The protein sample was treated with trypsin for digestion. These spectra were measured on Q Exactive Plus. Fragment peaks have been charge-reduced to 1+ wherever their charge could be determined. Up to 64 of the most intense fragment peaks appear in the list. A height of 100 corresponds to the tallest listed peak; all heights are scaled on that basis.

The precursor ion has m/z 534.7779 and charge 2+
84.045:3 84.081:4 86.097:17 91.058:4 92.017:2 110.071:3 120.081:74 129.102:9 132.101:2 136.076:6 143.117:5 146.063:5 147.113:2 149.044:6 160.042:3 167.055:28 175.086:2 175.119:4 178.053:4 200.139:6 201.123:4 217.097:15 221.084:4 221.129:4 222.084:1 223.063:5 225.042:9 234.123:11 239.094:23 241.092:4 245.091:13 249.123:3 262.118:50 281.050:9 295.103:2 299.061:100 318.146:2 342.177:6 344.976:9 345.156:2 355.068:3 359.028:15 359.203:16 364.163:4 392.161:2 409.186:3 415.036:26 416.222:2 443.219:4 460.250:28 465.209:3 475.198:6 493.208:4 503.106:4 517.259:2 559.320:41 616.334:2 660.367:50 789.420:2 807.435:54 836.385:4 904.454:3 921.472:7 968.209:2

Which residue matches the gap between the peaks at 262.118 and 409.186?
Gap of 147.068 observed, consistent with residue mass 147.068 for phenylalanine (F).

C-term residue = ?
That is arginine (R).

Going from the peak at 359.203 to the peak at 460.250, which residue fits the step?
The gap is 101.047, which matches threonine (T), residue mass 101.048.

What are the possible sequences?
FNFTVTPSR (99%)

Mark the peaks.
- Imm-F, 120.08
- y1, 175.12
- int. TV, 201.12
- int. FT-28, 221.13
- a2, 234.12
- b2-17, 245.09
- int. FT, 249.12
- b2, 262.12
- y3-17, 342.18
- y3, 359.20
- b3-17, 392.16
- b3, 409.19
- y4, 460.25
- b4-17, 493.21
- y5, 559.32
- y6, 660.37
- y7-18, 789.42
- y7, 807.44
- y8-17, 904.45
- y8, 921.47

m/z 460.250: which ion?
At m/z 460.250: y4, corresponding to the last 4 residues (TPSR), charge 1+.

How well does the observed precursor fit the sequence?
Theoretical m/z 534.7773; mass error +1.2 ppm.

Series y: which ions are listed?
y1, y3, y4, y5, y6, y7 and y8.